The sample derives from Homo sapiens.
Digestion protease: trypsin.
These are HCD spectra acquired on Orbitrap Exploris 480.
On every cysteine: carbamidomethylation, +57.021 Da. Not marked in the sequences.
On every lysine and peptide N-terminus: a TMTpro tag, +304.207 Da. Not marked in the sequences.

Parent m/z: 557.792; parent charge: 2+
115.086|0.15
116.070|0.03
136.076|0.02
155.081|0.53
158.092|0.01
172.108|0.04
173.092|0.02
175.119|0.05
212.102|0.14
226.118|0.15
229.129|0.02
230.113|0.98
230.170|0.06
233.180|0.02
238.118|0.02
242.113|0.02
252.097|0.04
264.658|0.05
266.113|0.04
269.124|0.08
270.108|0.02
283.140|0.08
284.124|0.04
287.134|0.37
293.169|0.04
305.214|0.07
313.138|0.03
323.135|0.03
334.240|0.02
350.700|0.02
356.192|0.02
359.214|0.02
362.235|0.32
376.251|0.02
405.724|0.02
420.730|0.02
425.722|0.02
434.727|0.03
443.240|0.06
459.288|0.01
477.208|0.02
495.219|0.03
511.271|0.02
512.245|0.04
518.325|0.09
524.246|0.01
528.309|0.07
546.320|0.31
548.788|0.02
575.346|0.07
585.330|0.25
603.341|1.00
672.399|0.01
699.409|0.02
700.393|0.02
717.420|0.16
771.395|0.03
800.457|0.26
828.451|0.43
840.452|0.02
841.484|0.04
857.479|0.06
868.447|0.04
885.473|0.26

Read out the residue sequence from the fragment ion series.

The 2+ precursor at m/z 557.792 corresponds to a neutral mass of 1113.569 Da.

y series | from C-terminus | start H2O + H+ (19.018):
y(n) 230.113: +211.095 = a gap that may be N + P (this step gives no order)
y(n) 287.134: +57.021 = G
y(n) 512.245: +225.111 = a gap that may be P + Q (this step gives no order)
Last y ion to whole peptide (MH+): 602.33 = a gap, not read here

b series read N-terminus first; origin at a proton (1.007):
b1 362.235: +361.228 = G with the terminal +304.21
b2 459.288: +97.053 = P
b3 546.320: +87.032 = S
b4 603.341: +57.021 = G
b5 700.393: +97.052 = P
b6 828.451: +128.058 = Q
b7 885.473: +57.022 = G
Gap from the last b ion to MH+ - H2O: 211.09 = a gap that may be N + P (this step gives no order)

Together the steps give GPSGPQG[211.095 Da], with each open stretch written as its mass.

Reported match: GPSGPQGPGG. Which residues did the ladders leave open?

211.095 = PGG (calculated 211.096)
Total: 1113.574 Da calculated, 1113.569 Da from the precursor.

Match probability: 99%
Identified fragments: [(155.081, "int GP"), (212.102, "y(3)-H2O"), (226.118, "int PQ"), (230.113, "y(3)"), (242.113, "int PSG"), (269.124, "y(4)-H2O"), (283.140, "int GPQ"), (287.134, "y(4)"), (305.214, "whole tag"), (334.240, "a(1)"), (362.235, "b(1)"), (459.288, "b(2)"), (495.219, "y(6)-NH3"), (512.245, "y(6)"), (518.325, "a(3)"), (524.246, "int PSGPQG"), (528.309, "b(3)-H2O"), (546.320, "b(3)"), (548.788, "parent-H2O(2+)"), (575.346, "a(4)"), (585.330, "b(4)-H2O"), (603.341, "b(4)"), (672.399, "a(5)"), (700.393, "b(5)"), (800.457, "a(6)"), (828.451, "b(6)"), (857.479, "a(7)"), (868.447, "b(7)-NH3"), (885.473, "b(7)")]